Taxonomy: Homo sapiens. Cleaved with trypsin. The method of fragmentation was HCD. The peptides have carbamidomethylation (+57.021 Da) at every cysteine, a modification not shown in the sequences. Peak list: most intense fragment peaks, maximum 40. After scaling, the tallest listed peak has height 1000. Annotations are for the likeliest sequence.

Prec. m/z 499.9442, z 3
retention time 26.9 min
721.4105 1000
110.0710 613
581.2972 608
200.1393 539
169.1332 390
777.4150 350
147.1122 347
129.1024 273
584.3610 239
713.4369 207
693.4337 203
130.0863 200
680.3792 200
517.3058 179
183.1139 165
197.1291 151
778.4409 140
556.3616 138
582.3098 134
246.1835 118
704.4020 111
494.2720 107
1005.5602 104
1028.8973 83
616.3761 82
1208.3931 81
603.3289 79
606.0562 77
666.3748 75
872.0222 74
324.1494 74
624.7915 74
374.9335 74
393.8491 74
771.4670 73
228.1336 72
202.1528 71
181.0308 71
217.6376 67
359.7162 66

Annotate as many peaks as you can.
- y1, 147.1122
- y2, 246.1835
- y4, 494.2720
- y5, 581.2972
- y7, 777.4150
- b2, 228.1336
- b5, 584.3610
- b6, 721.4105
- y1-H2O, 129.1024
- y1-NH3, 130.0863
- a2, 200.1393
- internal PV-CO, 169.1332
- internal PV, 197.1291
- imm H, 110.0710

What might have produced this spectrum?
NLSRIHPVSTM[Oxidation]VK
Confidence: 0.99

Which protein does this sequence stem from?
L-lactate dehydrogenase B chain (LDHB, P07195), residues 267 to 279.

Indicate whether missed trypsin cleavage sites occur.
1 missed, following R4.